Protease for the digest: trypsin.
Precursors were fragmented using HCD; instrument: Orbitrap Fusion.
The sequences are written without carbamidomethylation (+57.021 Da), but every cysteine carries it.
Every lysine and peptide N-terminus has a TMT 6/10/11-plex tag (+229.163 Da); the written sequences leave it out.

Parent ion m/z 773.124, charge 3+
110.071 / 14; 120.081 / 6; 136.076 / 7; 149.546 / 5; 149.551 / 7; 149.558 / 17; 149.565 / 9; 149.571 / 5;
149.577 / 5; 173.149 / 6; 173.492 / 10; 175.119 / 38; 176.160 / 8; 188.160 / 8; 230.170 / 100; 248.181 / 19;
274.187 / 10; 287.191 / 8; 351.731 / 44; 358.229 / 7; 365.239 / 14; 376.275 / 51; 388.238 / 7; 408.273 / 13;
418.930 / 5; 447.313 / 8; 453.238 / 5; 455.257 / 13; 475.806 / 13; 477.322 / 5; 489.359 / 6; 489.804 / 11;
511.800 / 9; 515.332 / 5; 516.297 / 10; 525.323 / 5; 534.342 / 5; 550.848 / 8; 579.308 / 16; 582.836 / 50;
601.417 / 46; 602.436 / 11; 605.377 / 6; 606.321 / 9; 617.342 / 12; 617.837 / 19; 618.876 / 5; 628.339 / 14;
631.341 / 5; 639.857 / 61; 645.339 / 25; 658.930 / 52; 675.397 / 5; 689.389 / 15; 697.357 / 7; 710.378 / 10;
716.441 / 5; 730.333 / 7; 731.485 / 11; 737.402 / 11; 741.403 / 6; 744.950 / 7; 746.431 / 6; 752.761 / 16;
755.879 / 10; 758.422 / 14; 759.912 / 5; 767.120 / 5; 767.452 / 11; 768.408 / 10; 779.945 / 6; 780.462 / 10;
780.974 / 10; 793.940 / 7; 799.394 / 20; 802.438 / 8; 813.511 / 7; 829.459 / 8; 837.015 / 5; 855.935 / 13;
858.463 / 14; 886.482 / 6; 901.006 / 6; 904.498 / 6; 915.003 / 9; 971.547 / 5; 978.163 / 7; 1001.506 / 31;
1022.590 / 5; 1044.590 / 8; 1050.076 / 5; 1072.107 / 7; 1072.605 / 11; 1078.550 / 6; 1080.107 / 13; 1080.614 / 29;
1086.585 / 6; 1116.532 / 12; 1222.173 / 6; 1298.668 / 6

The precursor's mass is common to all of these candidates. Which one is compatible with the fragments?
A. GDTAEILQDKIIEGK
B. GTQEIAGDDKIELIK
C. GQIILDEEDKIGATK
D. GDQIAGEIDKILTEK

GTQEIAGDDKIELIK (B).

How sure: almost certain
Labelled peaks:
- 230.170: intact tag
- 658.930: y(7)++
- 376.275: y(1)+
- 601.417: y(6)++
- 1001.506: b(8)+
- 645.339: b(4)+
- 858.463: b(12)++
- 758.422: b(5)+
- 617.342: a(4)+
- 1116.532: b(9)+
- 767.452: precursor-NH3+++
- 731.485: y(4)+
- 737.402: b(10)++
- 516.297: b(3)+
- 915.003: b(13)++
- 829.459: b(6)+
- 287.191: b(1)+
- 744.950: y(9)++
- 793.940: b(11)++
- 388.238: b(2)+
- 886.482: b(7)+
- 489.359: y(2)+
- 741.403: b(5)-NH3+
- 837.015: y(11)++
- 767.120: precursor-H2O+++
- 716.441: y(8)++
- 971.547: b(14)++